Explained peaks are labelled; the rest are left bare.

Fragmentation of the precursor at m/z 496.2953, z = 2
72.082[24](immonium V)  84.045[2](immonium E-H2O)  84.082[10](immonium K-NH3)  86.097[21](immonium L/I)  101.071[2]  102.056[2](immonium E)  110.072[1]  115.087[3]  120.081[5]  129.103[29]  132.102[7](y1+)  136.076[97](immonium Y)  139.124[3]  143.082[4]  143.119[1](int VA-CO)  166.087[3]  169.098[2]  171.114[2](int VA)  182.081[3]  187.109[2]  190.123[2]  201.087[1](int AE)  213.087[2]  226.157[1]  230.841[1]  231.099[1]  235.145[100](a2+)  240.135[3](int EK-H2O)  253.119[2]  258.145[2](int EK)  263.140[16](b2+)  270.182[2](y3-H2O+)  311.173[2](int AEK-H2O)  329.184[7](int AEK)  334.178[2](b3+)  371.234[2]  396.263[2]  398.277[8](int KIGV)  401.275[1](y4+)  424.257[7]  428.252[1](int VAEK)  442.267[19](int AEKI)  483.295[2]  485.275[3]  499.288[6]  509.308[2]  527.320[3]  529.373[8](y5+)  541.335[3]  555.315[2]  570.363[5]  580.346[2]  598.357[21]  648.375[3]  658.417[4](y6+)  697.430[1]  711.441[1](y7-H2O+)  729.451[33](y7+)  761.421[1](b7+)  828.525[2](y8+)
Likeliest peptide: YVAEKIGVI (99%)
Modifications: none | Monoisotopic mass: 990.5750 Da | Mass error: +1.1 ppm | Bond coverage: 7 of 8 | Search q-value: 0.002 | Protein match: Dystonin (DST, Q03001) | Neutral mass: 990.576 Da

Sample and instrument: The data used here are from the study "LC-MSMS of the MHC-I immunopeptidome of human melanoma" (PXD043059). The sample was taken from Homo sapiens. Recorded for this sample: extract: MHC class I immunoprecipitated peptides. Data were acquired on peptides that had not been treated with a protease. These spectra were measured on orbitrap.